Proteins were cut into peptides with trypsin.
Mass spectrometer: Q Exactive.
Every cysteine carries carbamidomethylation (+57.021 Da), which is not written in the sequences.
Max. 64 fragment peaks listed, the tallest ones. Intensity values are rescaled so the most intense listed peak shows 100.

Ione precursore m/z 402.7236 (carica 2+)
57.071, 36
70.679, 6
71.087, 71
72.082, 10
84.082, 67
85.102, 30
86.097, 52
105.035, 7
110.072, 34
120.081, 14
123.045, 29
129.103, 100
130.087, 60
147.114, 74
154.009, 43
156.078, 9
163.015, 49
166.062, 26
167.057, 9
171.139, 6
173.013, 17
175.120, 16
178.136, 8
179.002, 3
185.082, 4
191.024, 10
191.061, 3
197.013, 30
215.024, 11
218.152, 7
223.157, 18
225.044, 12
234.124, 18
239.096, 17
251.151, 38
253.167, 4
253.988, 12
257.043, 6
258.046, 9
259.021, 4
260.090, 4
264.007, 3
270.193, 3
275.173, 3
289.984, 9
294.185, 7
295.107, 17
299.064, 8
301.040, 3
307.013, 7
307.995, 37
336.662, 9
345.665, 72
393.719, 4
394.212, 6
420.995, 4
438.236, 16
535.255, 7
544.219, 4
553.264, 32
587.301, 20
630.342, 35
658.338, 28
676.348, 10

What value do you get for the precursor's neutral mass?
It is 803.433 Da, since (m/z − 1.00728) × 2 gives that value.

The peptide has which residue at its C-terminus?
Lysine, written K.

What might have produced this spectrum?
IREMGAK (strong)

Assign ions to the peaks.
- imm(K-NH3), 84.082
- imm(L/I), 86.097
- y1-H2O+, 129.103
- y1-NH3+, 130.087
- y1+, 147.114
- y2+, 218.152
- b2-NH3+, 253.167
- b2+, 270.193
- y3+, 275.173
- precursor-H2O++, 393.719
- precursor-NH3++, 394.212
- y5+, 535.255
- b5+, 587.301
- a6+, 630.342
- b6+, 658.338